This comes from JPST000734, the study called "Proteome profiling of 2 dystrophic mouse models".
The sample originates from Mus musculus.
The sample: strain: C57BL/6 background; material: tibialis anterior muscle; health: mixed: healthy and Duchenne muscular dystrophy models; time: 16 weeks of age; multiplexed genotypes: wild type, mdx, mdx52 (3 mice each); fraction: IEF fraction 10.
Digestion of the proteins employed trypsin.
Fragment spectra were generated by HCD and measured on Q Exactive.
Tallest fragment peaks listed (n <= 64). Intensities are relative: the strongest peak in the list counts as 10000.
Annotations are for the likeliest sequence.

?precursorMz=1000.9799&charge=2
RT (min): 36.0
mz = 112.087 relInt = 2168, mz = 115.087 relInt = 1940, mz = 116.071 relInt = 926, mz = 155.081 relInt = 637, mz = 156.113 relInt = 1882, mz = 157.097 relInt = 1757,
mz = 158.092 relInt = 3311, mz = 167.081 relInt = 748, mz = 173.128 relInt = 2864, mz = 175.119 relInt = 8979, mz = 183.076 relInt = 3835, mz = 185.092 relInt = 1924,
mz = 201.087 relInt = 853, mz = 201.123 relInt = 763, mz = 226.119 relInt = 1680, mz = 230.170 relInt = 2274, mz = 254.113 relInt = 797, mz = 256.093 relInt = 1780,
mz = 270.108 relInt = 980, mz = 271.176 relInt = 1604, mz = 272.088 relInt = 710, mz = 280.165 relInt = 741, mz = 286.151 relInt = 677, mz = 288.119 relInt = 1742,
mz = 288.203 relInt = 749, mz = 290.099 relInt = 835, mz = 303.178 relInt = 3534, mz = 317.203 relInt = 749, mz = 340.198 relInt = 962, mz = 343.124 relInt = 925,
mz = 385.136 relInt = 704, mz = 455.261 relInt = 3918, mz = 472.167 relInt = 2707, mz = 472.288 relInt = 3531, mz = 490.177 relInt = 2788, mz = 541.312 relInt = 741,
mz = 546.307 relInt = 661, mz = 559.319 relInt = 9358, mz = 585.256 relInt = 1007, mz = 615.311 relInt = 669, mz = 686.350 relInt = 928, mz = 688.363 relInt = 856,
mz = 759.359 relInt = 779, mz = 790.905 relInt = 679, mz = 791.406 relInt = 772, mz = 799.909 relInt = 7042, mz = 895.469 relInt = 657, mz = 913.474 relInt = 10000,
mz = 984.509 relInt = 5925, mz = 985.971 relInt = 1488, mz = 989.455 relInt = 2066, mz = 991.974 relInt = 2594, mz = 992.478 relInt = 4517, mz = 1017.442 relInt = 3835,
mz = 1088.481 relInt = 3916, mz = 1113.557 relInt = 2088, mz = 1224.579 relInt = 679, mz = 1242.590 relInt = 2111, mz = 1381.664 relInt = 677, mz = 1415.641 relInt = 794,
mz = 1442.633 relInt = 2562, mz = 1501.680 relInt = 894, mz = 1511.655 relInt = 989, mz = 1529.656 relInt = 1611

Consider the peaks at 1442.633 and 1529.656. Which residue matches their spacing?
A residue mass of 87.032, that of serine (S), matches the observed gap of 87.023.

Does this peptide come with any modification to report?
Yes, it is modified: acetylation on the N-terminus.

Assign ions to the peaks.
913.474  y9
559.319  y5
175.119  y1
799.909  y15++
984.509  y10
992.478  parent-NH3++
455.261  y4-NH3
1088.481  b10
183.076  b2-H2O
1017.442  b9
472.288  y4
158.092  y1-NH3
173.128  SI-CO internal
490.177  b5
472.167  b5-H2O
991.974  parent-H2O++
1442.633  b14
112.087  imm(R-NH3)
1242.590  y12
1113.557  y11
989.455  a9
185.092  SP internal
157.097  SP-CO internal
288.119  b3
226.119  APG internal
1529.656  b15
271.176  y2-NH3
585.256  b6-H2O
1511.655  b15-H2O
270.108  b3-H2O
1501.680  a15
688.363  y6
201.087  b2
290.099  SDS internal
759.359  b7
791.406  y15-NH3++
201.123  SI internal
288.203  y2
167.081  SP-H2O internal
541.312  y5-H2O
272.088  SDS-H2O internal
385.136  b4-H2O
790.905  y15-H2O++
1224.579  y12-H2O
286.151  RE internal
1381.664  y13-NH3
895.469  y9-H2O
155.081  PG internal

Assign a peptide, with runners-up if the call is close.
[Acetyl]-SASDSIREEAPGAESPSLR
Confidence: almost certain
Next best: -

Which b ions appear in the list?
b2, b3, b5, b7, b9, b10, b14 and b15.

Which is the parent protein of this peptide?
Transmembrane and ubiquitin-like domain-containing protein 1 (Tmub1, Q9JMG3), residues 57 to 75.

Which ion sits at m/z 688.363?
At m/z 688.363: y6, corresponding to the last 6 residues (ESPSLR), charge 1+.